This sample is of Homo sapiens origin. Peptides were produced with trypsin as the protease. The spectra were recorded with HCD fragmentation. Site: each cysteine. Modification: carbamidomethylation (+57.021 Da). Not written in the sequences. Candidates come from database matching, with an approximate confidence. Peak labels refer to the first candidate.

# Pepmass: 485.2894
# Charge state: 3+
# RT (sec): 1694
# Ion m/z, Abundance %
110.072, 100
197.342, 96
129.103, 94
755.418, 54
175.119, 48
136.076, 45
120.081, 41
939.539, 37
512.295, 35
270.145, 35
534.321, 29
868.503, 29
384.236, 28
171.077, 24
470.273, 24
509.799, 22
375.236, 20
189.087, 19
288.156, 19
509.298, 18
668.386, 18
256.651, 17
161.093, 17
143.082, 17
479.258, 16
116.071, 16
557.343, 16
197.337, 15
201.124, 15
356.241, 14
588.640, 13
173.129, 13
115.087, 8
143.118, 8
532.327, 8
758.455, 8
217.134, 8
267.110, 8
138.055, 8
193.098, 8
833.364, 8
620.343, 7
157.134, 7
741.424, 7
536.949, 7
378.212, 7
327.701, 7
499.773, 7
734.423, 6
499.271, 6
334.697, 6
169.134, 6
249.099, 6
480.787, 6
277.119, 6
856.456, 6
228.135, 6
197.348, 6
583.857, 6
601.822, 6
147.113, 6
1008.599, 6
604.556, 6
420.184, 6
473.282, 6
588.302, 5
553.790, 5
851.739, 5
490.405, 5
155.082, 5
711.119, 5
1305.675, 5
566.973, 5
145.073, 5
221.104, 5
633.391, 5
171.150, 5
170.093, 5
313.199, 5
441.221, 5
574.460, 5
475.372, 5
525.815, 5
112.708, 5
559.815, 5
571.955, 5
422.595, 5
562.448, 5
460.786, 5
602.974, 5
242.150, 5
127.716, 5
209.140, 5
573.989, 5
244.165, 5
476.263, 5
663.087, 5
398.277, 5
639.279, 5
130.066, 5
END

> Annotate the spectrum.
110.07: imm(H) | 755.42: y7 | 175.12: y1 | 939.54: y9 | 512.30: y4 | 270.15: b3-H2O | 534.32: y10(2+) | 868.50: y8 | 171.08: b2-H2O | 470.27: y9(2+) | 375.24: y3 | 189.09: b2 | 288.16: b3 | 668.39: y6 | 256.65: y4(2+) | 161.09: a2 | 378.21: y7(2+) | 334.70: y6(2+) | 583.86: y11(2+) | 633.39: y12(2+) | 422.60: y12(3+) | 398.28: VVKA internal

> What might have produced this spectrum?
  STVVKAISGVHTVR (confidence 0.99)